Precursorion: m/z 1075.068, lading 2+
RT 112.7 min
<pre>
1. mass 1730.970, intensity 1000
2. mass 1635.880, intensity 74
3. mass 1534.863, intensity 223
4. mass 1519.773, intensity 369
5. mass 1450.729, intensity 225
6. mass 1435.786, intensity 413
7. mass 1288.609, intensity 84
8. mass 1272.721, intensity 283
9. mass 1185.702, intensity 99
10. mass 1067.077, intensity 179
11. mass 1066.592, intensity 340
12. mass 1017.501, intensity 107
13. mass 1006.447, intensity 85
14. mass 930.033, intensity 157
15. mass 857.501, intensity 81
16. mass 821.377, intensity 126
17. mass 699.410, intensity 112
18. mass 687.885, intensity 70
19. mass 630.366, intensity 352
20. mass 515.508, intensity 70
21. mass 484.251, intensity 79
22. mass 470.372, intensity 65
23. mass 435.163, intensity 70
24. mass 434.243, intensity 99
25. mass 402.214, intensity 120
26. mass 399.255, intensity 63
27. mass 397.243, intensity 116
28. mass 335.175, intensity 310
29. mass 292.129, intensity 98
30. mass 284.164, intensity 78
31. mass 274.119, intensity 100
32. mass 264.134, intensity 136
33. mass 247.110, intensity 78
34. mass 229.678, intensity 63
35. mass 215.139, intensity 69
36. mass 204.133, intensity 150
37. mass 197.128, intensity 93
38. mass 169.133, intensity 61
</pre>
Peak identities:
| m/z | ion |
|---|---|
| 204.13 | y2+ |
| 335.18 | y3+ |
| 434.24 | y4+ |
| 630.37 | y6+ |
| 1450.73 | y14+ |
| 215.14 | b2+ |
| 699.41 | b7+ |
| 1519.77 | b15+ |
| 197.13 | b2-H2O+ |
| 284.16 | b3-H2O+ |
| 397.24 | b4-H2O+ |
Putative peptide: TLSLVANPSHLEAADPVVMGK
Confidence: 0.90
Modified residues: none
Formula: C94H157N25O30S
Backbone bonds with an ion: 6 of 20
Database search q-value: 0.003
Source protein: 2-oxoglutarate dehydrogenase complex component E1 (OGDH, Q02218)
Location: 367-387
Precursor neutral mass: 2148.121 Da
Order not shown by the fragments: T1-L2, S3-N7, P8-D15, P16-V17, G20-K21

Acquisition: The sample was obtained from Homo sapiens. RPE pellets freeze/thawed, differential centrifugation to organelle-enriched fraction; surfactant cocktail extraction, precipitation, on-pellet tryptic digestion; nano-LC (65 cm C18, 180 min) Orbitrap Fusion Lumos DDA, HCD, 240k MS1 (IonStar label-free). Experimental condition: material: retinal pigment epithelium, organelle-enriched fraction; clinical group: early AMD (Minnesota Grading System stage 2). Peptides were produced with trypsin as the protease. MS used: Orbitrap Fusion Lumos.